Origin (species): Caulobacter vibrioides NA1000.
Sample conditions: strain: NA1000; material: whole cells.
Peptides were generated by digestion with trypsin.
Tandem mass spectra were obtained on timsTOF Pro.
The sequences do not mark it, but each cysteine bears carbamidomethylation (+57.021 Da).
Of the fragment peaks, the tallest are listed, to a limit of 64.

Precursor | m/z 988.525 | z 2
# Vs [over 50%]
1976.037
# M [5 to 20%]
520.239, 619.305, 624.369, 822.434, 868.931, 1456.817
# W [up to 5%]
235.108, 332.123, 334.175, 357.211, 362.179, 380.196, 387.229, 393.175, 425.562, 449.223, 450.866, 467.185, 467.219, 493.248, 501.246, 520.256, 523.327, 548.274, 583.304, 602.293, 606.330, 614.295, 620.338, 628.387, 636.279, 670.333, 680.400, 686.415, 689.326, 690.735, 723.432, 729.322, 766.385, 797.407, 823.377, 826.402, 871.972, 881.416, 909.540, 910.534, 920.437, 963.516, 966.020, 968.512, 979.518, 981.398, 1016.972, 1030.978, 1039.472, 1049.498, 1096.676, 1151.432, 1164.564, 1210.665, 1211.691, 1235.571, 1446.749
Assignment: YAVDAVFDSVSVVTTFKK
Reliability: 0.99
Other contenders: nothing close
PTMs: none | Calculated mass: 1975.0302 Da | Intensity explained: 57% | Species: Caulobacter vibrioides | Measured neutral mass: 1975.035 Da | Stretches of unproven order: Y1-A2, D4-A5, S9-V10, S11-V12, T15-K18
Fragment annotation: 235.108: b2, 334.175: b3, 520.239: b5, 523.327: y4, 619.305: b6, 624.369: y5, 723.432: y6, 766.385: b7, 881.416: b8, 909.540: y8, 979.518: precursor-H2O++, 1049.498: b10-H2O, 1210.665: y11, 1235.571: b12-H2O, 1456.817: y13, 1976.037: precursor